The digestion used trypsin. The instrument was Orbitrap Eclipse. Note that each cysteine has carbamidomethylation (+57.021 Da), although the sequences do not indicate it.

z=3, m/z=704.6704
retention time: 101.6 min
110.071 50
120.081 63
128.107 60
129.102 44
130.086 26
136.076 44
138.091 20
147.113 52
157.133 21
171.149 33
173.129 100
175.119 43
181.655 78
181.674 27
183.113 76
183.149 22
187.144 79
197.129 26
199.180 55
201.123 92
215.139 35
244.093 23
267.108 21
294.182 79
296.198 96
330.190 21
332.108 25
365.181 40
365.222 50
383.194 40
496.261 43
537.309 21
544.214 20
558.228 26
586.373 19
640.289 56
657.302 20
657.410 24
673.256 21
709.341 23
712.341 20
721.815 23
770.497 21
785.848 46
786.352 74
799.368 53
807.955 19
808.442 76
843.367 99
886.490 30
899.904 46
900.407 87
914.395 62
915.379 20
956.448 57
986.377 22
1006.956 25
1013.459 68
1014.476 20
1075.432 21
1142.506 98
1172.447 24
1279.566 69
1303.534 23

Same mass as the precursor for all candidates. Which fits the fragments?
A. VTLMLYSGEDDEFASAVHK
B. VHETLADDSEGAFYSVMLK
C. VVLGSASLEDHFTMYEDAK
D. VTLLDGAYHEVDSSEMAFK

It's D: VTLLDGAYHEVDSSEMAFK. Per candidate, the matched b and y ions number 6 for A, 2 for B, 2 for C and 18 for D.

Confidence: very strong
Matched peaks:
  147.113 y1+
  294.182 y2+
  365.222 y3+
  183.113 y3++
  496.261 y4+
  712.341 y6+
  799.368 y7+
  914.395 y8+
  1013.459 y9+
  1142.506 y10+
  1279.566 y11+
  640.289 y11++
  721.815 y12++
  785.848 y14++
  843.367 y15++
  899.904 y16++
  956.448 y17++
  201.123 b2+
  129.102 y1-H2O+
  130.086 y1-NH3+
  296.198 b3-H2O+
  173.129 a2+
  187.144 TL-CO internal
  197.129 TL-H2O internal
  215.139 TL internal
  244.093 DGA internal
  267.108 HE internal
  110.071 immonium H
  120.081 immonium F
  136.076 immonium Y
  786.352 y14++ isotope
  900.407 y16++ isotope